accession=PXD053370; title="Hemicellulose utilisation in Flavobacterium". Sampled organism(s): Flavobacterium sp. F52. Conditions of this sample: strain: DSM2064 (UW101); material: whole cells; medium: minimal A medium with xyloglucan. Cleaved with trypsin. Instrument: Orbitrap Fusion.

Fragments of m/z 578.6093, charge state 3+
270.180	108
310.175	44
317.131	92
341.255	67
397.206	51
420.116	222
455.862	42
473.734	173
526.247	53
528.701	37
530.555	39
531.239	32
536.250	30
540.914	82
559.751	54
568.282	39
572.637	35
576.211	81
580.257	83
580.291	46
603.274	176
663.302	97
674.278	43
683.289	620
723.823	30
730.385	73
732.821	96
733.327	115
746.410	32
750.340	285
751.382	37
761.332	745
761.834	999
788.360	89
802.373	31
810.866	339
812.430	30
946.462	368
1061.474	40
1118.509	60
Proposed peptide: IVGVC(+57.02)SGDPVSHESYK (prob. 99%)
Formula: C74H116N20O26S
Monoisotopic mass: 1732.8090 Da
Observed mass: 1732.806 Da
Residues whose order the peaks leave open: P9-V10, Y15-K16
Peaks accounted for: y2 (310.175), y3 (397.206), y4 (526.247), y5 (663.302), y6 (750.340), y8 (946.462), y8++ (473.734), y9 (1061.474), y9++ (531.239), y10 (1118.509), y10++ (559.751), y11++ (603.274), y12++ (683.289), y13++ (732.821), y14++ (761.332), y15++ (810.866), y15+++ (540.914), b3 (270.180), b8 (788.360), y12-H2O++ (674.278), y13-H2O++ (723.823), internal C(+57.02)SGD (420.116), y13++ isotope (733.327), y14++ isotope (761.834)